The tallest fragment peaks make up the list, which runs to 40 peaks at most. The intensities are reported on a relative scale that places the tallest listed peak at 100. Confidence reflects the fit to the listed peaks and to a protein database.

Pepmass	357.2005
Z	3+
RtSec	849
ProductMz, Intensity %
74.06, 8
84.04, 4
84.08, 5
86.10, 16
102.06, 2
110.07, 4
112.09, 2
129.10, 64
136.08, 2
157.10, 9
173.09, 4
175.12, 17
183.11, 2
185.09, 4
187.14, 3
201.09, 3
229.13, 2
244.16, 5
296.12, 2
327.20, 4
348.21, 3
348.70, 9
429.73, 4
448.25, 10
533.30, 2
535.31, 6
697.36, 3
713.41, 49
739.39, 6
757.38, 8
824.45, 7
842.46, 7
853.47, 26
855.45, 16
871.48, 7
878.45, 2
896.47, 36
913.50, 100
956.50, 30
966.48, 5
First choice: LTQRNPNAR
Posterior probability: 75%
Alternatives: none in contention
Measured neutral mass: 1068.580 Da
Matched peaks: 175.12 is y1, 229.13 is y4++, 855.45 is y7, 956.50 is y8, 824.45 is b7, 448.25 is b8++, 878.45 is b8-NH3, 187.14 is a2, 74.06 is imm. T, 84.04 is imm. Q-NH3, 86.10 is imm. L/I, 112.09 is imm. R-NH3

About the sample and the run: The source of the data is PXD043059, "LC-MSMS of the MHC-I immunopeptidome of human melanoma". Organism of origin: Homo sapiens. Recorded for this sample: extract: MHC class I immunoprecipitated peptides. Note that the peptides were measured with no protease digestion. Note that the instrument was orbitrap.